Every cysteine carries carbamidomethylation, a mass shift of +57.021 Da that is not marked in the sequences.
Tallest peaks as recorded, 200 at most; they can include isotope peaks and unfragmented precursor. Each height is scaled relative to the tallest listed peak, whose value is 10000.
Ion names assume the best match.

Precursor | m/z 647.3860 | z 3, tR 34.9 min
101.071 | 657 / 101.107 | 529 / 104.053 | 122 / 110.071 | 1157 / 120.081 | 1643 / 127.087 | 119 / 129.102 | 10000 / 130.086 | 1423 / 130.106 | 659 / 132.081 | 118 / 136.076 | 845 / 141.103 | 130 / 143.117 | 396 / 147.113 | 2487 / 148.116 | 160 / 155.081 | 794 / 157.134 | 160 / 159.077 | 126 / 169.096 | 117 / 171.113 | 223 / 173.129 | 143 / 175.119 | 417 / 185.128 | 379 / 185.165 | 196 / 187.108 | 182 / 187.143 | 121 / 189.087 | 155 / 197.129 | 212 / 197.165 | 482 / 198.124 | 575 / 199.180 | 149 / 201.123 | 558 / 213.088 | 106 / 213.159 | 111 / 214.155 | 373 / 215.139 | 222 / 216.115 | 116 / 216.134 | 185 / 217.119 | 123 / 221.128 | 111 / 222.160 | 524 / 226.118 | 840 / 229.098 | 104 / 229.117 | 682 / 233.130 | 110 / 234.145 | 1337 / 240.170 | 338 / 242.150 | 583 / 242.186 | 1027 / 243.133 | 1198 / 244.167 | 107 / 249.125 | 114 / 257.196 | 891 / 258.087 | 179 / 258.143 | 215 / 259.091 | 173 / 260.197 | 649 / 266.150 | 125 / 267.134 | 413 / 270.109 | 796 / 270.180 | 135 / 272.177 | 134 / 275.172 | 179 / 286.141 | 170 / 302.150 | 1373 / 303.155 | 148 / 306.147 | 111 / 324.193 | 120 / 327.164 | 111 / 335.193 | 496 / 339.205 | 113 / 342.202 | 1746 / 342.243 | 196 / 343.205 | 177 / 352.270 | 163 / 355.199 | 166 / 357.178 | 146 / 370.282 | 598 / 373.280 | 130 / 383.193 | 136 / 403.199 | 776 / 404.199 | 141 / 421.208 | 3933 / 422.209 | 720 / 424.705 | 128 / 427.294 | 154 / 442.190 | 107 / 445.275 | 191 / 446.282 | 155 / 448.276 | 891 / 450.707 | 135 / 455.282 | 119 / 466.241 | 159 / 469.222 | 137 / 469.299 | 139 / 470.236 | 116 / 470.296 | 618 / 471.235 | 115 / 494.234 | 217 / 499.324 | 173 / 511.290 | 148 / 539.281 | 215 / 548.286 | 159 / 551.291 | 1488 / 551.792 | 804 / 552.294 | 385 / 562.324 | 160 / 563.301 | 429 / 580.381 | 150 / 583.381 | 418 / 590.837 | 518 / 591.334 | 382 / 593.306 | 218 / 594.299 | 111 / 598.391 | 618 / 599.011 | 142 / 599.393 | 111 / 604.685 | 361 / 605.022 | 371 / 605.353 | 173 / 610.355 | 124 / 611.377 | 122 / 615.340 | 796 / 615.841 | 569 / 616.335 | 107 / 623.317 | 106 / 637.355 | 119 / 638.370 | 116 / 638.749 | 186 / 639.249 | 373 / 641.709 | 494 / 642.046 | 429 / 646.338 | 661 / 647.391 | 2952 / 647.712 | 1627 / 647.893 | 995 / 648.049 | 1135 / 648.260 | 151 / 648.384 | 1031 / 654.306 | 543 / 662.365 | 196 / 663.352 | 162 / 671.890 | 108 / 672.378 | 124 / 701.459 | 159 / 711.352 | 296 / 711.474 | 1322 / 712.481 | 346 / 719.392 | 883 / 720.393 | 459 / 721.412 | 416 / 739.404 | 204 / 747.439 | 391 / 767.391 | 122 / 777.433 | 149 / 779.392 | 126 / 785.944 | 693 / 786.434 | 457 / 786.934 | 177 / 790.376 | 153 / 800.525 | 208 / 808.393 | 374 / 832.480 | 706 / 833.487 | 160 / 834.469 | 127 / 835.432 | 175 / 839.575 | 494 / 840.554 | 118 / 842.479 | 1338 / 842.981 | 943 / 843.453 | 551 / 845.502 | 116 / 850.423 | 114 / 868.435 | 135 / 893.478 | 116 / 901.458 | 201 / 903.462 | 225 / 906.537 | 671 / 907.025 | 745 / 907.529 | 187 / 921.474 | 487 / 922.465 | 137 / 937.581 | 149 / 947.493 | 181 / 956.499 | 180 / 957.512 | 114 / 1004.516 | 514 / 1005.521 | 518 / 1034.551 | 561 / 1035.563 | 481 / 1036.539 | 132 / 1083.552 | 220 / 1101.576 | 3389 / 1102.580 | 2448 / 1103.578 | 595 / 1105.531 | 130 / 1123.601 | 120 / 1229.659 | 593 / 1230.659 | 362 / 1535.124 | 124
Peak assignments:
* 147.113 = y1 +K
* 234.145 = y2 +S
* 335.193 = y3 +T
* 448.276 = y4 +L
* 563.301 = y5 +D
* 662.365 = y6 +V
* 719.392 = y7 +G
* 832.480 = y8 +L
* 947.493 = y9 +D
* 1004.516 = y10 +G
* 1101.576 = y11 +P
* 551.291 = y11++
* 1229.659 = y12 +K
* 615.340 = y12++
* 671.890 = y13++ +I
* 721.412 = y14++ +V
* 785.944 = y15++ +E
* 842.479 = y16++ +I
* 906.537 = y17++ +K
* 604.685 = y17+++
* 257.196 = b2 +KK
* 129.102 = b2++
* 370.282 = b3 +I
* 499.324 = b4 +E
* 598.391 = b5 +V
* 711.474 = b6 +I
* 839.575 = b7 +K
* 611.377 = b11++
* 130.086 = y1-NH3
* 216.134 = y2-H2O
* 217.119 = y2-NH3
* 1083.552 = y11-H2O
* 777.433 = y15-NH3++
* 240.170 = b2-NH3
* 352.270 = b3-H2O
* 580.381 = b5-H2O
* 845.502 = b16-NH3++
* 101.107 = a1
* 641.709 = prec-NH3+++
* 127.087 = internal-PG-CO
* 143.117 = internal-LG-CO
* 155.081 = internal-PG
* 171.113 = internal-LG
* 185.165 = internal-VI-CO
* 187.143 = internal-LT-CO
* 189.087 = internal-TS
* 197.129 = internal-LT-H2O
* 201.123 = internal-EV-CO
* 213.159 = internal-VI
* 215.139 = internal-LT
* 229.117 = internal-EV
* 242.186 = internal-KI
* 243.133 = internal-IE
* 270.109 = internal-PGD
* 270.180 = internal-LGV
* 286.141 = internal-GDL
* 324.193 = internal-IEV-H2O
* 342.202 = internal-IEV
* 383.193 = internal-PGDL
* 455.282 = internal-IEVI
* 470.296 = internal-KIEV
* 539.281 = internal-PGDLGV
* 148.116 = y1 isotope
* 343.205 = internal-IEV isotope
* 551.792 = y11++ isotope
* 552.294 = y11++ 2nd isotope
* 599.393 = b5 isotope
* 605.022 = y17+++ isotope
* 605.353 = y17+++ 2nd isotope
* 615.841 = y12++ isotope
* 642.046 = prec-NH3+++ isotope
* 712.481 = b6 isotope
* 720.393 = y7 isotope
* 833.487 = y8 isotope
* 842.981 = y16++ isotope
* 1005.521 = y10 isotope
* 1102.580 = y11 isotope
* 1103.578 = y11 2nd isotope
* 1230.659 = y12 isotope
Proposed peptide: KKIEVIKPGDLGVDLTSK (confident)
Calculated monoisotopic mass: 1939.1354 Da | Precursor mass error: +0.4 ppm | Explained intensity: 56% | Neutral mass: 1939.136 Da | Order not fixed by the main ion series: none

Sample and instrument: Sampled organism(s): Homo sapiens. The sample: run type: fraction series; strain: HCCLM3; material: cells; health: hepatocellular carcinoma; method: Q Exactive, data-dependent LC-MS/MS. Precursor fragmentation: HCD.